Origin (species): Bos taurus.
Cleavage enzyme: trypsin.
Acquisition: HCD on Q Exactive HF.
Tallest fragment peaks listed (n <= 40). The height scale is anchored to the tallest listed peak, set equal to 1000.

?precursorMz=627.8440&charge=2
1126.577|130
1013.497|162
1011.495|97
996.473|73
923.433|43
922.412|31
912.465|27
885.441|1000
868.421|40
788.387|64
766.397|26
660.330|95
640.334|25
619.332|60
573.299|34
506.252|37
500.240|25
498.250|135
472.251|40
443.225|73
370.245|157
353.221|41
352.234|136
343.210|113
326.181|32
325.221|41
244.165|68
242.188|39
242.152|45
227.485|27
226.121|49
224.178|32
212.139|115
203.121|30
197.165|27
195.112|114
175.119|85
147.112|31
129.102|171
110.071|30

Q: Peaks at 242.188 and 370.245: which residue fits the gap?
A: It works out to 128.057, which fits glutamine (Q) (residue mass 128.059).

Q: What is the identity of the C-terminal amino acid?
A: The residue is arginine (R).

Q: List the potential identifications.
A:
  KLQPQSTEPAR, high, 99%

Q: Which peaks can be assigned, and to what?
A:
mz,ion
175.119,y1+
343.210,y3+
472.251,y4+
573.299,y5+
660.330,y6+
788.387,y7+
885.441,y8+
443.225,y8++
1013.497,y9+
1126.577,y10+
242.188,b2+
370.245,b3+
326.181,y3-NH3+
868.421,y8-NH3+
996.473,y9-NH3+
498.250,y9-H2O++
224.178,b2-H2O+
352.234,b3-H2O+
353.221,b3-NH3+
619.332,precursor-NH3++
242.152,internal LQ

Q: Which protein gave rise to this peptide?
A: Hepatoma-derived growth factor-related protein 2 (HDGFL2, F1MT65), residues 414 to 424 (other genes whose proteins hold it: 1).

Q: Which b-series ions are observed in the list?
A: b2 and b3.

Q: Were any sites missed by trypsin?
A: 1, on the C-terminal side of K1.

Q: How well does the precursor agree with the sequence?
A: Calculation gives m/z 627.8437, hence an error of +0.5 ppm.